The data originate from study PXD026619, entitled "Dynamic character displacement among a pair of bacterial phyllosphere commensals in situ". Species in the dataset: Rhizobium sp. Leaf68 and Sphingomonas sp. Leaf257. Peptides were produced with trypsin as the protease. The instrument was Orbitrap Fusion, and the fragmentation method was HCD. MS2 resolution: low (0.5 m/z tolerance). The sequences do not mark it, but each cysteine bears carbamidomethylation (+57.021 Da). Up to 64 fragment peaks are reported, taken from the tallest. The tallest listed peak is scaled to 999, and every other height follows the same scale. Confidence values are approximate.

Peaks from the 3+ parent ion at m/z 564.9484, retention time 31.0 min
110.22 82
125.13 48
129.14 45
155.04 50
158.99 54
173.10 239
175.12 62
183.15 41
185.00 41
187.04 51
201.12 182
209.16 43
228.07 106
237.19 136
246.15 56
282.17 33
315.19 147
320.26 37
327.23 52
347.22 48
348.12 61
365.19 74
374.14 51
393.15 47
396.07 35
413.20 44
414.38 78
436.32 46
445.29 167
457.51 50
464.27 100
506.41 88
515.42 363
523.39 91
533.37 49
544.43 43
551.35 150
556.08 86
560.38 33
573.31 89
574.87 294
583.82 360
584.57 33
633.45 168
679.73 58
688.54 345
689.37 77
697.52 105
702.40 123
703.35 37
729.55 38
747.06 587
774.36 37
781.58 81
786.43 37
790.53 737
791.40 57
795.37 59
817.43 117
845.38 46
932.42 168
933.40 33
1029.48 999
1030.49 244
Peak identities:
110.22 imm. H
173.10 a2
175.12 y1
183.15 b2-H2O
201.12 b2
228.07 y2-H2O
246.15 y2
282.17 b3-H2O
374.14 y3
445.29 y4
506.41 y9-H2O++
515.42 y9++
573.31 y5
574.87 y10-H2O++
583.82 y10++
633.45 y11++
688.54 y12-H2O++
697.52 y12++
702.40 y6
703.35 y6 13C
747.06 y13++
781.58 y14-H2O++
790.53 y14++
817.43 y7
932.42 y8
933.40 y8 13C
1029.48 y9
1030.49 y9 13C
Sequence: LSVQVHPDDEQAQAR
Probability correct: 99%
Alternatives: none in contention
PTMs: none
Elemental formula: C70H113N23O26
Monoisotopic mass: 1691.8227 Da
Error: +0.4 ppm
Intensity explained: 73%
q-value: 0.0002
Precursor neutral mass: 1691.823 Da
Order not shown by the fragments: none